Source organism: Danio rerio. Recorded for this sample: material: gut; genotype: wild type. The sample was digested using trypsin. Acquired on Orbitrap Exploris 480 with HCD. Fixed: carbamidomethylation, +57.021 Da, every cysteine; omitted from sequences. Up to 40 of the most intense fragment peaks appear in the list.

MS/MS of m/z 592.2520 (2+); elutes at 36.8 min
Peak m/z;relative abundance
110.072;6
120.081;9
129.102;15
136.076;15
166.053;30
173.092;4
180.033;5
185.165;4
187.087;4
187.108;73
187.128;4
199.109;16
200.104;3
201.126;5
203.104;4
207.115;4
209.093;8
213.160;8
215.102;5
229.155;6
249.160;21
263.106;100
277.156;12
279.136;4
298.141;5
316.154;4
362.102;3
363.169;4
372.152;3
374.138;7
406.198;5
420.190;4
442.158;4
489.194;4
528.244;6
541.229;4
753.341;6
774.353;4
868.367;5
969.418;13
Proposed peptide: YAQGADSVEPM(ox) [70%]; something unlisted [30%]
Neutral mass: 1182.489 Da
Fragment ions:
| m/z | ion |
|---|---|
| 136.076 | imm(Y) |
| 166.053 | y1 |
| 199.109 | y2-CH4SO |
| 207.115 | a2 |
| 263.106 | y2 |
| 363.169 | b3 |
| 372.152 | QGAD internal |
| 374.138 | y3-H2O |
| 420.190 | b4 |
| 774.353 | b8-H2O |